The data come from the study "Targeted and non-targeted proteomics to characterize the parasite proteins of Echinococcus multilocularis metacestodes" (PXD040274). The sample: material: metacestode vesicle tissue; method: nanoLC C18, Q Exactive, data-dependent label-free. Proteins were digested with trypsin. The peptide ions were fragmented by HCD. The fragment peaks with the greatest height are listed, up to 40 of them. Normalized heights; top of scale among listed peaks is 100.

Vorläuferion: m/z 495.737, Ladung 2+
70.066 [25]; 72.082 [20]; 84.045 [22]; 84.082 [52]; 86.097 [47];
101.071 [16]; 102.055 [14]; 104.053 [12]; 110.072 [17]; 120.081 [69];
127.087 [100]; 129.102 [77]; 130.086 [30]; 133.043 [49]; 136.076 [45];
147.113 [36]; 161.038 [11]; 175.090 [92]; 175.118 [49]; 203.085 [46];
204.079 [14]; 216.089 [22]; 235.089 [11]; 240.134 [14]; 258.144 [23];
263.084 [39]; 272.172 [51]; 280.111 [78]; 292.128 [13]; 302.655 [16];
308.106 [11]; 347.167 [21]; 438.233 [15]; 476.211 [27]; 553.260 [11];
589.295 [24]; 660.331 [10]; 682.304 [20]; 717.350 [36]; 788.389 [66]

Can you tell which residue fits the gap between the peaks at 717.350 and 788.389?
Subtraction gives 71.039, which matches the residue mass of alanine (A) (71.037).

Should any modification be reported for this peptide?
No modification to report.

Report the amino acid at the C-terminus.
Arginine (R)

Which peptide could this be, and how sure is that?
AMAGAIEGDR
Match confidence: high
Other possibilities: -

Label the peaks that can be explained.
ion	m/z
imm E-H2O	84.05
imm L/I	86.10
imm E	102.06
imm M	104.05
a2	175.09
y1	175.12
b2	203.09
y3	347.17
y4	476.21
y5	589.30
y6	660.33
y7	717.35
y8	788.39

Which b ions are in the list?
b2.

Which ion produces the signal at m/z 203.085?
The annotation at m/z 203.085 is b2, which stands for the first 2 residues (AM), charge 1+.

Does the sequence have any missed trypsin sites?
Zero missed sites.

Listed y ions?
y1, y3, y4, y5, y6, y7 and y8.